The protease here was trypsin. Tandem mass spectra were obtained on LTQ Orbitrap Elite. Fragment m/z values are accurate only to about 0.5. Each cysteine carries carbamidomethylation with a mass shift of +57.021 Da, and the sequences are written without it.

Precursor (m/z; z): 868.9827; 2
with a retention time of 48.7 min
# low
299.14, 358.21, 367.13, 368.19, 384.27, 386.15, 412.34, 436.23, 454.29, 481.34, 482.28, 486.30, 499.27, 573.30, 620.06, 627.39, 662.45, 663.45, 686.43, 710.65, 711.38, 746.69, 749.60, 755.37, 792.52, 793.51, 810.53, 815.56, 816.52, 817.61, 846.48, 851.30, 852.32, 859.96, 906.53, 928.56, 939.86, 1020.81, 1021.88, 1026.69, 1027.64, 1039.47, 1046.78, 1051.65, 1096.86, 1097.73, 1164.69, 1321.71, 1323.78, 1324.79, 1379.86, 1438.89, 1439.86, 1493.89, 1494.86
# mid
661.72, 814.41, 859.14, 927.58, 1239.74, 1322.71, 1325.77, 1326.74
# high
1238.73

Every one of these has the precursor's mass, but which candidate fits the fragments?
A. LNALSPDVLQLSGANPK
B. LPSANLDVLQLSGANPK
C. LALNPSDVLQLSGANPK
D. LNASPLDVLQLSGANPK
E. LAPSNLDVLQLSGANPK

Selected: A, LNALSPDVLQLSGANPK. Matched b and y fragment ions: 22 for A, 15 for B, 17 for C, 18 for D and 14 for E.

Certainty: 99%
Fragment annotation: 299.14 b3, 358.21 y3, 384.27 a4, 412.34 b4, 481.34 b5-H2O, 486.30 y5, 499.27 b5, 573.30 y6, 620.06 y12++, 686.43 y7, 711.38 b7, 792.52 b8-H2O, 793.51 b8-NH3, 810.53 b8, 814.41 y8, 815.56 y8 iso1, 906.53 b9-NH3, 927.58 y9, 928.56 y9 iso1, 1026.69 y10, 1027.64 y10 iso1, 1051.65 b10, 1164.69 b11, 1238.73 y12, 1239.74 y12 iso1, 1325.77 y13, 1326.74 y13 iso1, 1379.86 b14, 1438.89 y14, 1439.86 y14 iso1, 1493.89 b15, 1494.86 b15 iso1